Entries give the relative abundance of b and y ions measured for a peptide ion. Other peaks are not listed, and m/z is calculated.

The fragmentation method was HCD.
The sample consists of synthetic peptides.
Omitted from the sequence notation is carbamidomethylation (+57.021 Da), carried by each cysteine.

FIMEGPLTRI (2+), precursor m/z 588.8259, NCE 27
132.102, 3 (y1)
261.160, 40 (b2)
288.203, 2 (y2)
328.708, 2 (y6++)
389.251, 3 (y3)
392.200, 6 (b3)
458.750, 9 (y8++)
515.292, 1 (y9++)
521.243, 4 (b4)
578.264, 1 (b5)
599.388, 20 (y5)
656.409, 52 (y6)
785.452, 38 (y7)
916.492, 100 (y8)
1029.576, 4 (y9)

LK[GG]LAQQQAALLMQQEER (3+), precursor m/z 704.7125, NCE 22
175.119, 8 (y1)
304.162, 9 (y2)
334.708, 3 (b5++)
345.164, 2 (y5++)
356.229, 9 (b2)
398.737, 6 (b6++)
410.685, 8 (y6++)
433.204, 10 (y3)
462.767, 21 (b7++)
467.227, 9 (y7++)
469.313, 5 (b3)
498.285, 33 (b8++)
523.769, 8 (y8++)
533.804, 54 (b9++)
540.350, 6 (b4)
559.287, 4 (y9++)
561.263, 21 (y4)
590.346, 48 (b10++)
594.806, 3 (y10++)
646.888, 27 (b11++)
668.409, 12 (b5)
689.321, 55 (y5)
712.408, 7 (b12++)
796.468, 10 (b6)
820.362, 100 (y6)
840.467, 5 (b14++)
924.526, 6 (b7)
933.446, 69 (y7)
995.563, 6 (b8)
1046.530, 33 (y8)
1066.600, 18 (b9)
1117.567, 30 (y9)
1179.684, 17 (b10)
1188.604, 17 (y10)
1292.769, 6 (b11)
1316.663, 3 (y11)

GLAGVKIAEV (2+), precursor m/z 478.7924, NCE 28
118.086, 51 (y1)
171.113, 94 (b2)
242.150, 19 (b3)
247.129, 6 (y2)
299.171, 11 (b4)
318.166, 2 (y3)
329.710, 1 (y6++)
393.740, 2 (y8++)
398.240, 9 (b5)
420.253, 1 (b9++)
431.250, 3 (y4)
526.335, 4 (b6)
559.345, 33 (y5)
639.419, 15 (b7)
658.413, 13 (y6)
710.456, 28 (b8)
715.435, 58 (y7)
786.472, 100 (y8)
839.499, 45 (b9)

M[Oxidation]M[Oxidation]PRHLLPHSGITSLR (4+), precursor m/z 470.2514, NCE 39
175.119, 40 (y1)
288.203, 11 (y2)
295.078, 5 (b2)
343.149, 6 (b5++)
375.235, 35 (y3)
382.528, 5 (b9+++)
399.691, 14 (b6++)
435.743, 13 (y8++)
456.233, 12 (b7++)
476.283, 100 (y4)
484.270, 9 (y9++)
504.760, 5 (b8++)
528.642, 3 (y14+++)
548.232, 3 (b4)
573.289, 2 (b9++)
589.367, 22 (y5)
646.388, 47 (y6)
685.291, 14 (b5)
733.420, 64 (y7)
798.375, 5 (b6)
870.479, 12 (y8)
911.459, 7 (b7)
967.532, 9 (y9)

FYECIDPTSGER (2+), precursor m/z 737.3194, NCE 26
175.119, 4 (y1)
311.139, 39 (b2)
323.661, 2 (y6++)
361.183, 4 (y3)
440.182, 23 (b3)
448.215, 8 (y4)
517.732, 5 (y9++)
549.263, 3 (y5)
582.253, 10 (y10++)
600.212, 14 (b4)
646.315, 100 (y6)
663.785, 5 (y11++)
713.296, 6 (b5)
761.342, 79 (y7)
828.323, 9 (b6)
874.427, 35 (y8)
1034.457, 54 (y9)
1163.500, 60 (y10)
1326.563, 5 (y11)

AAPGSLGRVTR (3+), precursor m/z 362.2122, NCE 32
143.081, 7 (b2)
175.119, 11 (y1)
240.134, 2 (b3)
276.167, 2 (y2)
294.682, 1 (y5++)
351.224, 3 (y6++)
375.235, 3 (y3)
394.741, 14 (y7++)
423.251, 100 (y8++)
471.778, 45 (y9++)
588.358, 1 (y5)

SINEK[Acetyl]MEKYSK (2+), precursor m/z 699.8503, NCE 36
147.113, 59 (y1)
201.123, 81 (b2)
234.145, 99 (y2)
315.166, 36 (b3)
397.208, 82 (y3)
444.209, 17 (b4)
478.250, 18 (y7++)
525.303, 75 (y4)
542.771, 11 (y8++)
599.792, 37 (y9++)
614.314, 11 (b5)
654.346, 59 (y5)
745.355, 3 (b6)
785.386, 100 (y6)
955.492, 82 (y7)
1084.534, 39 (y8)
1165.556, 8 (b9)
1198.577, 73 (y9)

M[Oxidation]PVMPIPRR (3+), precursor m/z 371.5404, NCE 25
175.119, 17 (y1)
214.640, 7 (y3++)
319.708, 93 (y5++)
344.164, 3 (b3)
385.229, 43 (y6++)
428.273, 20 (y3)
434.763, 43 (y7++)
483.289, 100 (y8++)
638.410, 13 (y5)

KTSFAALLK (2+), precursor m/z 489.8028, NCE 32
147.113, 80 (y1)
230.150, 15 (b2)
260.197, 54 (y2)
373.281, 31 (y3)
444.318, 21 (y4)
515.355, 23 (y5)
535.287, 5 (b5)
606.325, 26 (b6)
662.424, 18 (y6)
719.409, 36 (b7)
749.456, 90 (y7)
832.493, 21 (b8)
850.503, 100 (y8)